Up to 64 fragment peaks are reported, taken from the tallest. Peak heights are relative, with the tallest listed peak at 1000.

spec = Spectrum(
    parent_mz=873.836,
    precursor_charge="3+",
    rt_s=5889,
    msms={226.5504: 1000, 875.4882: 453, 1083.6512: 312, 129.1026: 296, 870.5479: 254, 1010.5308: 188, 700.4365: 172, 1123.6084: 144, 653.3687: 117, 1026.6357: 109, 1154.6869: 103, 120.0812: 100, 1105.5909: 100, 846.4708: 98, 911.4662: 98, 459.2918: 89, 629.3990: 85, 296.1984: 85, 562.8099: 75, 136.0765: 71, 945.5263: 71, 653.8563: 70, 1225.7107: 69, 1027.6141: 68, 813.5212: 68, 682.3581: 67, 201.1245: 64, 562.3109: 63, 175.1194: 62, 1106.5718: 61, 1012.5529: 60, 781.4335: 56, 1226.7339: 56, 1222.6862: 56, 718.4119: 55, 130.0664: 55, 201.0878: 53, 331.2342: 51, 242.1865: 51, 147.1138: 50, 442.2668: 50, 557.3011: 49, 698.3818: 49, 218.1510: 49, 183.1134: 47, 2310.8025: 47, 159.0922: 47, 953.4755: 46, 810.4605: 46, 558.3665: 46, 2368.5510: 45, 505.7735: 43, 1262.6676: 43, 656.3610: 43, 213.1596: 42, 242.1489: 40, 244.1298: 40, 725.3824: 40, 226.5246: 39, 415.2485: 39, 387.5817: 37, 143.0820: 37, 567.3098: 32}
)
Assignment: AELKPGEWVLVTAAAGGVGIAAVQLAK (confidence 99%)
PTMs: none | Molecular formula: C120H199N31O34 | Theoretical neutral mass: 2618.4796 Da | Explained intensity: 61% | Bonds covered: 20 of 26 | Precursor neutral mass: 2618.486 Da | Order not fixed by the main ion series: A1-E2, L3-K4, P5-E7, T12-A13, G17-V18
What each peak is: y1-H2O (129.1026), internal-AA (143.0820), y1 (147.1138), imm W (159.0922), b2 (201.0878), y2-NH3 (201.1245), internal-VL (213.1596), y2 (218.1510), internal-QL (242.1489), internal-LK (242.1865), internal-TAA (244.1298), y3 (331.2342), b4 (442.2668), y4 (459.2918), b9++ (505.7735), y5 (558.3665), b10++ (562.3109), b10++ iso1 (562.8099), y6 (629.3990), b12-H2O++ (653.3687), b12-NH3++ (653.8563), internal-PGEWVL (682.3581), y7 (700.4365), b7 (725.3824), y8 (813.5212), y9 (870.5479), b18++ (875.4882), b8 (911.4662), b9 (1010.5308), y11 (1026.6357), y12 (1083.6512), b10-H2O (1105.5909), b10-NH3 (1106.5718), b10 (1123.6084), y13 (1154.6869), b11 (1222.6862), y14 (1225.7107)

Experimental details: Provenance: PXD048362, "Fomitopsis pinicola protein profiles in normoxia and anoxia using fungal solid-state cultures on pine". Species of origin: Fomitopsis pinicola. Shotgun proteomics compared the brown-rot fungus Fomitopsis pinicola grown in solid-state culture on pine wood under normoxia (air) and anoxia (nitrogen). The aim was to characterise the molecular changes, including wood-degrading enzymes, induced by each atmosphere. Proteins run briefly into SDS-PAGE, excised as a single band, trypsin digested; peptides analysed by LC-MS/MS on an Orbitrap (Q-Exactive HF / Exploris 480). The digestion used trypsin. Which instrument? Orbitrap Exploris 480.